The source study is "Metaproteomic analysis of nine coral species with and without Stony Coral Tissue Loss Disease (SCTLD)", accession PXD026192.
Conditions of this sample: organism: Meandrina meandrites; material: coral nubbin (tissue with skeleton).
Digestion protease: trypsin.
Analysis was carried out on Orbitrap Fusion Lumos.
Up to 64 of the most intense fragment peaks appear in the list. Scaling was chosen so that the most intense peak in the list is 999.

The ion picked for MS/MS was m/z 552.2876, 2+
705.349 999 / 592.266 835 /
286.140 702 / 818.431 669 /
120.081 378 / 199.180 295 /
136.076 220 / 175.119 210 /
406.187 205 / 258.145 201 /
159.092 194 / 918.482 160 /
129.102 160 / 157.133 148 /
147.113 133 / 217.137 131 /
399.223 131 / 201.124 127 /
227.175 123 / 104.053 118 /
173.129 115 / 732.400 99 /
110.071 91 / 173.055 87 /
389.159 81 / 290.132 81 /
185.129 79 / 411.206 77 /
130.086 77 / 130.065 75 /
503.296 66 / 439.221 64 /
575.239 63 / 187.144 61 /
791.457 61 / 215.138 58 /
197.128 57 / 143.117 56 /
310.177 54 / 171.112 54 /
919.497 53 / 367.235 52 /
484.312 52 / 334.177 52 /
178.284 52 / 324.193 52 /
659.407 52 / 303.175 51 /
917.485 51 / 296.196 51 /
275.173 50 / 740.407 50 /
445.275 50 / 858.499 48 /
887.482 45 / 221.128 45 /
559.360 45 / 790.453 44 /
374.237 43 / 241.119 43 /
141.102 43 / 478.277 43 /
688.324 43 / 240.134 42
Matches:
- DGLLLWCQR	secure
PTMs: none; Precursor mass error: +1.2 ppm; Intensity explained: 57%; Bonds covered: 7 of 8; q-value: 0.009; Neutral mass: 1102.561 Da; Order not shown by the fragments: D1-G2
Ions assigned:
- 705.349: y5
- 592.266: y4
- 286.140: b3
- 818.431: y6
- 199.180: LL-CO internal
- 175.119: y1
- 406.187: y3
- 258.145: a3
- 159.092: immonium W
- 399.223: b4
- 227.175: LL internal
- 173.055: b2
- 389.159: y3-NH3
- 575.239: y4-NH3
- 143.117: GL-CO internal
- 171.112: GL internal
- 303.175: y2
- 688.324: y5-NH3